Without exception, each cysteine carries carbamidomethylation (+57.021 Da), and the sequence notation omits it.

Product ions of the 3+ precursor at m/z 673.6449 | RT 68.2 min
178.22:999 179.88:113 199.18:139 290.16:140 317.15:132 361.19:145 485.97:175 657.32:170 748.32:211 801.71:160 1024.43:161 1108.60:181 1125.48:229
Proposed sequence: GSK[GG]GFGFVTFENSADADR (60%)
Precursor neutral mass: 2017.913 Da
Ion assignments: y10 1125.48 | y7 748.32 | y9 1024.43 | y3 361.19

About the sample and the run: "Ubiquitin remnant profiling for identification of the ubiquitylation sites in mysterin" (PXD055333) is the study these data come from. The sample under study is from Homo sapiens. Sample conditions: strain: HEK293T; material: cells; genotype: mysterin wild type overexpression; extract: K-ε-GG ubiquitin remnant peptide enrichment. Digestion: trypsin. Recorded with HCD fragmentation (instrument: Orbitrap Fusion Lumos).